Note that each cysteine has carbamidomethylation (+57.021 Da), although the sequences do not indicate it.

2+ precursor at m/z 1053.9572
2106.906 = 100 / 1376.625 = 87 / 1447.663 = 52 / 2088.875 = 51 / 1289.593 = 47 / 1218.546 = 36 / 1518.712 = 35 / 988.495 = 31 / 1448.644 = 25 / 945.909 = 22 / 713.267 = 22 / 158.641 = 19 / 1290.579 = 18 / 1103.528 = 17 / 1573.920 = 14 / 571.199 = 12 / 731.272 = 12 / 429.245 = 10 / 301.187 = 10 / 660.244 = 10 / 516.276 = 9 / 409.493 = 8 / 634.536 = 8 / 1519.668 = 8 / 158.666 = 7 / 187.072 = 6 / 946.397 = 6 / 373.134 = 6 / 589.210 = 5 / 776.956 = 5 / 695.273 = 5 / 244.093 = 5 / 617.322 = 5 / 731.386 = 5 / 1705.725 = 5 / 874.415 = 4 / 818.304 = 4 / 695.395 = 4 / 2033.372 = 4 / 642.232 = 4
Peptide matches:
1. SEGEGEAASADDGSLNTSGAGPK: secure, 99%
Modified residues: none
Molecular formula: C82H131N25O40
Error: +0.6 ppm
Bond coverage: 12 of 22
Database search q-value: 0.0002
Protein match: BRISC and BRCA1-A complex member 1 (BABAM1, Q9NWV8)
Protein's organism: Homo sapiens
Residues the ladder does not order: S1-E2, G3-E6, G13-N16, G19-A20, G21-K23
Interpreted peaks: 301.187 [y3] | 429.245 [y5] | 516.276 [y6] | 617.322 [y7] | 988.495 [y11] | 1103.528 [y12] | 1218.546 [y13] | 1289.593 [y14] | 1376.625 [y15] | 1447.663 [y16] | 1518.712 [y17] | 945.909 [y21^2] | 589.210 [b6] | 660.244 [b7] | 731.272 [b8] | 818.304 [b9] | 571.199 [b6-H2O] | 642.232 [b7-H2O] | 713.267 [b8-H2O] | 2106.906 [parent] | 187.072 [internal-EG] | 244.093 [internal-GEG] | 373.134 [internal-EGEG]

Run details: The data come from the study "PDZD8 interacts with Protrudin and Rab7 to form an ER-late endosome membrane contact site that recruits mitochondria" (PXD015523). The sample was prepared from Homo sapiens. Experimental condition: strain: HCT116; material: cells; treatment: DSP crosslinking; extract: immunoprecipitation, on-bead tryptic digest. The sample was digested using trypsin. The peptides were measured on Q Exactive Plus. These are deconvoluted peaks, so an ion of higher charge, the precursor included, can appear at its 1+ m/z.